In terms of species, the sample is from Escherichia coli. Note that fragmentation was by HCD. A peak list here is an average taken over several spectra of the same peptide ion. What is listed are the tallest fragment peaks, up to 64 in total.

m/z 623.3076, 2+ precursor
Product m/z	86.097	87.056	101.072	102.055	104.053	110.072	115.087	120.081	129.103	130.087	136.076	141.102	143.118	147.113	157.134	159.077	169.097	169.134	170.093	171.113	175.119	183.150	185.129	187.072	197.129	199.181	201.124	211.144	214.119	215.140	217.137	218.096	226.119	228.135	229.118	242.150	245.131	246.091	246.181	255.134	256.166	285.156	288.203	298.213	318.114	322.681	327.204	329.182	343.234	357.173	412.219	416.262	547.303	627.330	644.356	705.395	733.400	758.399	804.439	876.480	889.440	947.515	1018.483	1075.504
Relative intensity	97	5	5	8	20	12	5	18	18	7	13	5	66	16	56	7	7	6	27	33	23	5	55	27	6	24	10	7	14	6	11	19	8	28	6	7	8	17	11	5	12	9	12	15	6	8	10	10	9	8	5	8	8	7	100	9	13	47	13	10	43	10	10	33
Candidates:
* GLGEMNPMQLR (99%)
Chemical formula: C51H88N16O16S2 | Calculated monoisotopic mass: 1244.6006 Da | Explained intensity: 58% | Bond coverage: 9 of 10 | Source protein: DNA topoisomerase 4 subunit B (parE, P20083) | Species: Escherichia coli
Fragment assignments: 86.10 = imm. L/I, 87.06 = imm. N, 101.07 = imm. Q, 102.06 = imm. E, 104.05 = imm. M, 143.12 = a2, 159.08 = int GE-CO, 171.11 = b2, 175.12 = y1, 187.07 = int GE, 218.10 = int MN-CO, 228.14 = b3, 242.15 = int QL, 246.09 = int MN, 288.20 = y2, 318.11 = int GEM, 322.68 = y5²⁺, 329.18 = a4, 357.17 = b4, 416.26 = y3, 547.30 = y4, 627.33 = y5-NH3, 644.36 = y5, 758.40 = y6, 889.44 = y7, 1018.48 = y8, 1075.50 = y9